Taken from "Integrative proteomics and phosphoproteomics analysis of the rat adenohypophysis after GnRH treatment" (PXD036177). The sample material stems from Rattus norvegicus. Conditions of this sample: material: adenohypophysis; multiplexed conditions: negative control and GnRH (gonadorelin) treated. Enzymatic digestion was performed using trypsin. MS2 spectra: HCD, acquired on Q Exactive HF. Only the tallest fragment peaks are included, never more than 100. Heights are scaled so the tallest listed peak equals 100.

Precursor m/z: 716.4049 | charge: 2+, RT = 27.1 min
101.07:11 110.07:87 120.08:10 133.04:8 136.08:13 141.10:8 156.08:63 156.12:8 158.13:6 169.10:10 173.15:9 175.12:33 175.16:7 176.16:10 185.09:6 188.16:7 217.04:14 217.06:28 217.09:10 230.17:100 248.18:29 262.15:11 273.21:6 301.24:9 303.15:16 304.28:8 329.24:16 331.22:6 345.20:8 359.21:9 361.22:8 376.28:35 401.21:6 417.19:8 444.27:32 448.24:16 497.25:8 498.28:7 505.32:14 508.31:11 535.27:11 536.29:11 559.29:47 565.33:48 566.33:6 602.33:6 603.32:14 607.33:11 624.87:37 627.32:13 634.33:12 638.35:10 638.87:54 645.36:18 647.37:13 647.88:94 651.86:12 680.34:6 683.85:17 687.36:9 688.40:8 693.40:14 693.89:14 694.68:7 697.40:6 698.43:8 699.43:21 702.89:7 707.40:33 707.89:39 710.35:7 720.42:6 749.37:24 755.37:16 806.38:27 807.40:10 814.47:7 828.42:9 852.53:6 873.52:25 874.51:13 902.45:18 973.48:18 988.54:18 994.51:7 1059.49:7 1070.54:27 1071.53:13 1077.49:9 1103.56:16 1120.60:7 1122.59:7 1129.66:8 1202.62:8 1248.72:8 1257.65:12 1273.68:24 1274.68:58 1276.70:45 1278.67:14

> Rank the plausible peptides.
[+229.1629]-VDDK[+229.1629]VNFH
Confidence in the match: very likely, 95%
Alternative assignments: none in contention

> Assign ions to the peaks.
* 230.17 = cleaved tag
* 110.07 = imm(H)
* 156.08 = y1
* 638.87 = b7++
* 565.33 = b6++
* 559.29 = b3
* 707.89 = precursor-NH3++
* 707.40 = precursor-H2O++
* 444.27 = b2
* 873.52 = y5
* 988.54 = y6
* 303.15 = y2
* 329.24 = b1
* 1103.56 = y7
* 508.31 = b5++
* 120.08 = imm(F)
* 301.24 = a1
* 417.19 = y3
* 1129.66 = b6

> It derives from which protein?
Ubiquitin carboxyl-terminal hydrolase isozyme L1 (Uchl1, Q00981), residues 154 to 161.

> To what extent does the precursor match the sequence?
Error in ppm: +2.0 (calculated m/z 716.4035).

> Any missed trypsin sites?
The count is 1, after K4.